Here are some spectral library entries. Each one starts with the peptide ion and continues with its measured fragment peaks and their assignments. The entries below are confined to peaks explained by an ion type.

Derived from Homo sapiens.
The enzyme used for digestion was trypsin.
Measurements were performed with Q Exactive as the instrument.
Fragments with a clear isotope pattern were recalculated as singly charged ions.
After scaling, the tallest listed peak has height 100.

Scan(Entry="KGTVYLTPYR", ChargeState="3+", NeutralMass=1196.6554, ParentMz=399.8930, m_z=np.array([84.08, 86.10, 136.08, 175.12, 186.12, 218.12, 240.13, 258.15, 338.18, 386.24, 418.21, 435.23, 531.29, 536.28, 549.30, 662.39]), relInt=np.array([57, 100, 37, 31, 5, 11, 6, 5, 9, 7, 5, 45, 5, 17, 11, 5]), label=["immonium K-NH3", "immonium L/I", "immonium Y", "y1", "b2", "y3^2", "internal GTV-H2O", "internal GTV", "y2", "b4", "y3-NH3", "y3", "b5-H2O", "y4", "b5", "b6"])
Certainty: very strong

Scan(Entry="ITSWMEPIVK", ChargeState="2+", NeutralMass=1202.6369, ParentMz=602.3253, m_z=np.array([84.04, 84.08, 86.10, 102.06, 104.05, 129.10, 130.09, 147.11, 159.09, 187.14, 197.13, 215.14, 246.18, 456.32, 716.40, 902.47, 989.51]), relInt=np.array([14, 25, 100, 17, 9, 32, 15, 30, 11, 19, 10, 14, 8, 21, 14, 9, 10]), label=["immonium E-H2O", "immonium K-NH3", "immonium L/I", "immonium E", "immonium M", "y1-H2O", "y1-NH3", "y1", "immonium W", "a2", "b2-H2O", "b2", "y2", "y4", "y6", "y7", "y8"])
Certainty: very strong

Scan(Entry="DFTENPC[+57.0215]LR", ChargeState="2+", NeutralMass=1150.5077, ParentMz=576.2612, m_z=np.array([84.04, 86.10, 87.06, 88.04, 102.05, 120.08, 133.04, 175.12, 203.10, 231.10, 235.11, 263.10, 346.14, 545.28, 659.33, 788.37, 889.42]), relInt=np.array([19, 66, 6, 18, 6, 35, 11, 17, 13, 13, 100, 22, 18, 60, 43, 20, 40]), label=["immonium E-H2O", "immonium L/I", "immonium N", "a1", "immonium E", "immonium F", "immonium C(cam)", "y1", "internal TE-CO", "internal TE", "a2", "b2", "b3-H2O", "y4", "y5", "y6", "y7"])
Certainty: very strong